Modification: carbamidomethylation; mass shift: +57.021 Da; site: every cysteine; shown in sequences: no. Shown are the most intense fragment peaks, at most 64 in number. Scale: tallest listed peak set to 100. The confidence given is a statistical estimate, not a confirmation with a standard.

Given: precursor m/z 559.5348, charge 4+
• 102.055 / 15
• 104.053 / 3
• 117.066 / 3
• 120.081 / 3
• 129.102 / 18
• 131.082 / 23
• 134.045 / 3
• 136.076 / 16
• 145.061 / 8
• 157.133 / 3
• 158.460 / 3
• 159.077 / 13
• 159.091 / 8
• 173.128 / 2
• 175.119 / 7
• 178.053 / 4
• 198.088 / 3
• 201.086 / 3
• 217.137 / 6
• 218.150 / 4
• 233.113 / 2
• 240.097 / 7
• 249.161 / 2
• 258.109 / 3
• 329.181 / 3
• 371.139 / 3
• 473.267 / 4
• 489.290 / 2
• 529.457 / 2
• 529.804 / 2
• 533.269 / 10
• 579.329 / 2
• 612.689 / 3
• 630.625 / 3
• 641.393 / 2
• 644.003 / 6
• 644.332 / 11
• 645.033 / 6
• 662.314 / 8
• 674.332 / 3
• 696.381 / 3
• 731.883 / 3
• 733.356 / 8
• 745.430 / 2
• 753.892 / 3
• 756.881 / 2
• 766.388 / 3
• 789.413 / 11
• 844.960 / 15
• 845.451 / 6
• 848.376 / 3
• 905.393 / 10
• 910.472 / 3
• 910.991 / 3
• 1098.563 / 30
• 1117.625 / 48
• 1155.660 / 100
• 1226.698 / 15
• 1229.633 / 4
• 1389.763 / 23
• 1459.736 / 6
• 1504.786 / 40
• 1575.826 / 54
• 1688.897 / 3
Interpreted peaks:
ion	m/z
y1+ +R	175.119
y4+ +SAR	489.290
y8++	473.267
y9++ +L	529.804
y10+ +P	1155.660
y11+ +A	1226.698
y12+ +Y	1389.763
y13+ +D	1504.786
y14+ +A	1575.826
y15+ +L	1688.897
y15++	844.960
y16++ +M	910.472
b2+ +SA	159.077
a2+	131.082
internal AE	201.086
internal EQ-H2O	240.097
internal EQ	258.109
imm. E	102.055
imm. M	104.053
imm. Y	136.076
Matches: {"SAEQMLADYAPLNKVDSARR": 0.99}
Elemental formula: C94H155N29O32S; Mass error: -0.6 ppm; Matched intensity: 56%; Species: Escherichia coli; Neutral mass: 2234.110 Da

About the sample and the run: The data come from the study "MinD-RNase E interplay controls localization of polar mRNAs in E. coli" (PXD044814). This sample is of Escherichia coli origin. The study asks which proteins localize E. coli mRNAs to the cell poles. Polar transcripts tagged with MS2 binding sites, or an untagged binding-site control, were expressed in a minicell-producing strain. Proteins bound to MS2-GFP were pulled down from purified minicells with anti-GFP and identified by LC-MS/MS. Sample details: strain: chi1488 (minicell-producing); material: minicells (cell poles); extract: anti-GFP pull-down of MS2-GFP-bound RNA, on-bead tryptic digest. Protease used: trypsin. Acquisition instrument: Q Exactive Plus. These are deconvoluted peaks, so an ion of higher charge, the precursor included, can appear at its 1+ m/z.